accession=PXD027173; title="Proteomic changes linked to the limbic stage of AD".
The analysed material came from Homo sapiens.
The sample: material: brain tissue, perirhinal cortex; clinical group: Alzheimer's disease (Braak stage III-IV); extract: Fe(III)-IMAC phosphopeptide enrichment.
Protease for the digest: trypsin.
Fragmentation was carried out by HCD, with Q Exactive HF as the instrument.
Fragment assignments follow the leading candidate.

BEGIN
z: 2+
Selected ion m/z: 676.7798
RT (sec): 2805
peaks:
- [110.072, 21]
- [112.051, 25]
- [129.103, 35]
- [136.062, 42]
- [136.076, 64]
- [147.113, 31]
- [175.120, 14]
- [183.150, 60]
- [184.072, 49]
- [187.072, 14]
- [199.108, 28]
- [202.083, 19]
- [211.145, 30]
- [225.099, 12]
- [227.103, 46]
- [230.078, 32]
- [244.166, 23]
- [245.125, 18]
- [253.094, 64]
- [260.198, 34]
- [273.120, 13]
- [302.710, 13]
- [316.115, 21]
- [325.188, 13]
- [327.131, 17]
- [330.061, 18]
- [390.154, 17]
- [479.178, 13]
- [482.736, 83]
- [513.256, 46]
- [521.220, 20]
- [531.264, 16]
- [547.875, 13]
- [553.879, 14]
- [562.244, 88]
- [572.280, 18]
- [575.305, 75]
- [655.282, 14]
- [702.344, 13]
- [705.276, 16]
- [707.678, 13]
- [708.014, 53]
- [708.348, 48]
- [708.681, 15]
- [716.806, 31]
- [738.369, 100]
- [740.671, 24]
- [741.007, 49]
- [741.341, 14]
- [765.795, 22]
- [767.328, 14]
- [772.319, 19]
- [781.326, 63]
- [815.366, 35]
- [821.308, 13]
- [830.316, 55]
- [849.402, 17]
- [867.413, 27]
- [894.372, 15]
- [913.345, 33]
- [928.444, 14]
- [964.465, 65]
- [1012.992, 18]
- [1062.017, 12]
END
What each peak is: 175.120 = y1 +R, 913.345 = y8, 562.244 = y10²⁺ +PL, 230.078 = b2 +DN, 327.131 = b3 +P, 572.280 = y6-H3PO4, 815.366 = y8-H3PO4, 928.444 = y9-H3PO4, 513.256 = y10-H3PO4²⁺, 202.083 = a2
Leading candidate: DNPLNEGT[Phospho]DAAR
Confidence in the match: 90%
Monoisotopic mass: 1351.5405 Da; Explained intensity: 16%; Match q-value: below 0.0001; Protein match: Synaptogyrin-1 (SYNGR1, O43759)